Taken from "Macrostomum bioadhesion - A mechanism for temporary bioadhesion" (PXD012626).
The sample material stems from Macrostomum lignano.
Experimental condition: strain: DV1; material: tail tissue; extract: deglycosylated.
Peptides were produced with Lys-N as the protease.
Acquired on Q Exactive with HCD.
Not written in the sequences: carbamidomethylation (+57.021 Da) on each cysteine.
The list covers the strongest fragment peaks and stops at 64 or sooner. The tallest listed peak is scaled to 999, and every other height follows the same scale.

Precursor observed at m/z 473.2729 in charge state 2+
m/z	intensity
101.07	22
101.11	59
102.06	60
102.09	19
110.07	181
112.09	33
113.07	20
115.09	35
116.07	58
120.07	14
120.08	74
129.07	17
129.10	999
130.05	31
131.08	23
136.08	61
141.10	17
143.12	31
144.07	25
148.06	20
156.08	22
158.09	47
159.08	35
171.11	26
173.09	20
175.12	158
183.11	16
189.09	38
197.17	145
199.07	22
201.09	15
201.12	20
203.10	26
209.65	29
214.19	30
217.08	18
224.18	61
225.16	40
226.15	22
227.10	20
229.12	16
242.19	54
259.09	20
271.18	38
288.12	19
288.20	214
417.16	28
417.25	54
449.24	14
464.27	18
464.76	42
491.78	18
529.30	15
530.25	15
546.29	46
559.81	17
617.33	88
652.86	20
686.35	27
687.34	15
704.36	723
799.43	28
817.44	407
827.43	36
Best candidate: KLSAEELR, probability 99%
Mods: none; Formula: C40H72N12O14; Precursor mass error: +2.3 ppm; Cleavages seen: 7 of 7; Measured neutral mass: 944.531 Da
Peak assignments:
704.36  y6
817.44  y7
288.20  y2
175.12  y1
617.33  y5
224.18  b2-H2O
102.06  Imm-E
101.11  a1
242.19  b2
417.25  y3
158.09  y1-NH3
546.29  y4
464.76  precursor-NH3^2
225.16  b2-NH3
271.18  y2-NH3
159.08  int(SA)
112.09  Imm-R-NH3
214.19  a2
799.43  y7-H2O
417.16  int(SAEE)
686.35  y6-H2O
131.08  int(SA-CO)
173.09  int(AE-CO)
201.12  int(LS)
259.09  int(EE)
288.12  int(SAE)
464.27  precursor-H2O^2
183.11  int(LS-H2O)
529.30  b5
201.09  int(AE)
687.34  y6-NH3